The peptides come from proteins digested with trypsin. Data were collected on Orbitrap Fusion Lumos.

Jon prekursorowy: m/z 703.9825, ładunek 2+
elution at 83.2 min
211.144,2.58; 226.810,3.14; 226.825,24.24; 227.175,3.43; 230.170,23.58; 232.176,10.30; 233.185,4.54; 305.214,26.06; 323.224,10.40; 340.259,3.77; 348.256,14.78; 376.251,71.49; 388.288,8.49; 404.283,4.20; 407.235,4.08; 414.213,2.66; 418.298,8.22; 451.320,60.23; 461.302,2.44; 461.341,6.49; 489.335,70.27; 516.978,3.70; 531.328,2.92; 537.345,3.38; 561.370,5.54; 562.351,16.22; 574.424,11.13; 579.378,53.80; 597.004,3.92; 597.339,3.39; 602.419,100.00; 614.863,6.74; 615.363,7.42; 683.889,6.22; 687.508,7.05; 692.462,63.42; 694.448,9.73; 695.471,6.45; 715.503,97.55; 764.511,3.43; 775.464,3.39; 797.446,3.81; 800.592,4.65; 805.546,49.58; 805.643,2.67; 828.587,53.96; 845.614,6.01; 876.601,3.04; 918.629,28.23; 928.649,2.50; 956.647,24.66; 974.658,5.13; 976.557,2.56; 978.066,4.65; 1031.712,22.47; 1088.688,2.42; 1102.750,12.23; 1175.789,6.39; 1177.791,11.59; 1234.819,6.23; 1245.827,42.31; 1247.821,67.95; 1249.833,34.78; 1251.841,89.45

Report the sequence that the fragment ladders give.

Given a precursor m/z of 703.9825 and a charge of 2+, the neutral mass equals 1405.950 Da.

In the y series, reading runs from the C-terminus and begins at water plus a proton (19.018):
y1 451.320: +432.302 = K(+304.21)
y2 579.378: +128.058 = Q
y3 692.462: +113.084 = L/I
y4 805.546: +113.084 = L/I
y5 918.629: +113.083 = L/I
y6 1031.712: +113.083 = L/I
Last y ion to MH+: 375.25 = A with the terminal +304.21

Start at 1.007 (a proton) and follow the b series from the N-terminus:
b1 376.251: +375.244 = A with the terminal +304.21
b2 489.335: +113.084 = L/I
b3 602.419: +113.084 = L/I
b4 715.503: +113.084 = L/I
b5 828.587: +113.084 = L/I
b6 956.647: +128.060 = Q
Going from the last b ion to the whole peptide (MH+ minus water): 432.30 = K(+304.21)

Assigned peptide [+304.2071]-ALLLLQK[+304.2071], theoretical mass 1405.952 Da. These steps cannot tell L from I.

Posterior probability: 99%
Peak identities:
227.175 → int. LL
305.214 → tag ion
340.259 → int. LLL
348.256 → a1
376.251 → b1
451.320 → y1
461.341 → a2
489.335 → b2
561.370 → y2-H2O
562.351 → y2-NH3
574.424 → a3
579.378 → y2
602.419 → b3
687.508 → a4
692.462 → y3
695.471 → parent-NH3++
715.503 → b4
800.592 → a5
805.546 → y4
828.587 → b5
918.629 → y5
928.649 → a6
956.647 → b6
1031.712 → y6